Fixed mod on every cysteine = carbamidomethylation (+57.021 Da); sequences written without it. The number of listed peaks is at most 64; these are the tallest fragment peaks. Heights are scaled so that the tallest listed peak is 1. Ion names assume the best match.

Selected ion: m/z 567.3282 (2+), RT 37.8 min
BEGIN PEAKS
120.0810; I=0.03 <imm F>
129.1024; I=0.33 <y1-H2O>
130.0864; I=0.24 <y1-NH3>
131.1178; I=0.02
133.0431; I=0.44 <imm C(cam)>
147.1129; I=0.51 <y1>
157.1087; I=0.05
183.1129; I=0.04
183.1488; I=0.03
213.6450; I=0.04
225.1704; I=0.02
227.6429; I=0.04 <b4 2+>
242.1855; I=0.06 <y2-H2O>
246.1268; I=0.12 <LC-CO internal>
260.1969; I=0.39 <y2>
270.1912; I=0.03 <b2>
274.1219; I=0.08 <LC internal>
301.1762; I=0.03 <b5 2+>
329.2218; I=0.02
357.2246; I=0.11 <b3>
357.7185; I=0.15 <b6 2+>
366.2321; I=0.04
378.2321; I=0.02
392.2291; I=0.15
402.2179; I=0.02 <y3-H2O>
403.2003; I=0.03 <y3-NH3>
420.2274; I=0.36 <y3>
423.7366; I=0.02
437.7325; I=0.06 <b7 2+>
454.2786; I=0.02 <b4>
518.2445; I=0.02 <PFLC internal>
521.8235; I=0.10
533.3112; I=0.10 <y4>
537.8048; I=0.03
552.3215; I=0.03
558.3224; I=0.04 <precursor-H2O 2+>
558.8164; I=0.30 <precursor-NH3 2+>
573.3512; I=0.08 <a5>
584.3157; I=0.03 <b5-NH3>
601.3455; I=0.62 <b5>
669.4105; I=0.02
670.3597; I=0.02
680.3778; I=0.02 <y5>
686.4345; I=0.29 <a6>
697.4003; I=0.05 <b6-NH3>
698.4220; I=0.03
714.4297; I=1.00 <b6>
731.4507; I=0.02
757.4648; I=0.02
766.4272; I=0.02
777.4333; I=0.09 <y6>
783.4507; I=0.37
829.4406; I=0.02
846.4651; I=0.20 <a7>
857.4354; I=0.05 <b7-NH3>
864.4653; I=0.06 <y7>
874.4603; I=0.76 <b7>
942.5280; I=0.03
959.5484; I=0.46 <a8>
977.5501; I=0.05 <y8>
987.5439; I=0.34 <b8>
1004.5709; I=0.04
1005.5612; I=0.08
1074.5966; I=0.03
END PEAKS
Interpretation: RISPFLCLK
How sure: secure, 99%
Modifications: only the fixed ones
Formula: C52H88N14O12S
Monoisotopic mass: 1132.6427 Da
Precursor mass error: -0.7 ppm
Explained intensity: 85%
Backbone bonds with an ion: 8 of 8

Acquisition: Experimental condition: run type: standard. The experiment used HCD for fragmentation. No biological sample was used; the peptides were synthesised.